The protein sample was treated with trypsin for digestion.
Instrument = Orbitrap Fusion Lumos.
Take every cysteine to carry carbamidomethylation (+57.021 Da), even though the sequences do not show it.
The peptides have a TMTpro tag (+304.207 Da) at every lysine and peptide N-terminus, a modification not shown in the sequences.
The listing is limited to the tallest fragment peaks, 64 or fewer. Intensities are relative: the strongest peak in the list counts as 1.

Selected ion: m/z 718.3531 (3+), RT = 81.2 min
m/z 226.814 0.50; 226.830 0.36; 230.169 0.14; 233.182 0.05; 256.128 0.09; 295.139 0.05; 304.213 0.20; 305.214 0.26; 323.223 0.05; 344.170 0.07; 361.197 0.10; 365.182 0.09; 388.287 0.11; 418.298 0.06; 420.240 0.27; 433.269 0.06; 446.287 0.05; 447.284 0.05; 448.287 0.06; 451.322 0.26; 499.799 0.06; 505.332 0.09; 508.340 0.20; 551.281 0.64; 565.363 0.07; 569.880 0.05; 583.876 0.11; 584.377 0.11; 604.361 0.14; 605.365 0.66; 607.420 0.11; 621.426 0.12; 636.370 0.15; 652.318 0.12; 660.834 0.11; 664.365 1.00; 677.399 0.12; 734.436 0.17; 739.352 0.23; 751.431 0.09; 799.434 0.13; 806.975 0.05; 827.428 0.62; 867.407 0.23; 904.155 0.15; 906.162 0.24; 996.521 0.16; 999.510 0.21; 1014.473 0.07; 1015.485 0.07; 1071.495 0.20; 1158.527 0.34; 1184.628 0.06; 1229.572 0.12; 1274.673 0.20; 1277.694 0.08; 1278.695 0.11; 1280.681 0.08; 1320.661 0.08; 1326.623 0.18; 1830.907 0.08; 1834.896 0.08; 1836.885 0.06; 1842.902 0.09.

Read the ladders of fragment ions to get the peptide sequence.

The uncharged mass of the precursor at m/z 718.3531 (3+) is 2152.037 Da.

The y ladder begins at 19.018 (water plus a proton) and is read from the C-terminus:
y2 361.197: +342.179 = perhaps R + W (order unknown)
y4 652.318: +291.121 = perhaps Q + Y (order unknown)
y5 739.352: +87.034 = S
y6 867.407: +128.055 = Q
y7 1014.473: +147.066 = F
y8 1071.495: +57.022 = G
y9 1158.527: +87.032 = S
y10 1229.572: +71.045 = A
y11 1326.623: +97.051 = P
Delta (MH+ - last y): 826.42 = a gap (residues unknown)

The b series goes from the N-terminus, and its starting value is a proton (1.007):
b1 420.240: +419.233 = D with the terminal +304.21
b2 551.281: +131.041 = M
b3 664.365: +113.084 = L/I
b4 827.428: +163.063 = Y

That gives DMLYPASGFQS<gap 291.121><gap 342.179>; these steps do not settle the rest. Read L as L or I.

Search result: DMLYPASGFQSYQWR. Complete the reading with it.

- YQ: calculated 291.122, observed 291.121
- WR: calculated 342.180, observed 342.179
The peptide's calculated mass is 2152.037 Da.

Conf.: 99%
Fragment ions: 256.128 internal PAS, 305.214 whole tag, 344.170 y2-17, 361.197 y2, 420.240 b1, 551.281 b2, 636.370 a3, 652.318 y4, 664.365 b3, 739.352 y5, 799.434 a4, 827.428 b4, 867.407 y6, 1014.473 y7, 1015.485 y7+i, 1071.495 y8, 1158.527 y9, 1229.572 y10, 1326.623 y11